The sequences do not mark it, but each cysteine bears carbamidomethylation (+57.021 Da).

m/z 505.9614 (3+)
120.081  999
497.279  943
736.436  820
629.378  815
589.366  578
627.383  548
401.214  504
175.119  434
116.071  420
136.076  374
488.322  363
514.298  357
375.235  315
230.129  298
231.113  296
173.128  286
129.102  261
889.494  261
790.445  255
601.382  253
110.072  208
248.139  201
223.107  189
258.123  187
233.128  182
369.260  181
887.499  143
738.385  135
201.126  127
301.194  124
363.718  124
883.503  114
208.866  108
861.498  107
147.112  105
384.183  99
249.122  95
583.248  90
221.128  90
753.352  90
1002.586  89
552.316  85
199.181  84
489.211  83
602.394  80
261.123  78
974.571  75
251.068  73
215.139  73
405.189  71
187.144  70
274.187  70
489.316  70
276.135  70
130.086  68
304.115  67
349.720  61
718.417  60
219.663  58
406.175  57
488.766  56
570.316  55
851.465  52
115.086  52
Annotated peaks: 136.076 -> imm Y; 175.119 -> y1; 363.718 -> b6++; 369.260 -> b3; 384.183 -> y3-NH3; 401.214 -> y3; 514.298 -> y4; 601.382 -> a5; 627.383 -> y5; 629.378 -> b5; 790.445 -> y6; 861.498 -> a7; 887.499 -> y7; 889.494 -> b7; 1002.586 -> b8
Ranking: {"LRVPYPYLLPER": "99%"}
Mods: none | Elemental formula: C73H114N18O17 | Mass error: +0.9 ppm | Share of listed intensity explained: 33% | Bond coverage: 7 of 11 | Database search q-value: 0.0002 | Order not shown by the fragments: L1-V3, P4-Y5, P10-E11

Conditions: Source species: Pocillopora acuta. Sample conditions: material: whole larvae (pool of 10); time: planula larva. Protease: trypsin. Which instrument and fragmentation? Q Exactive HF and HCD.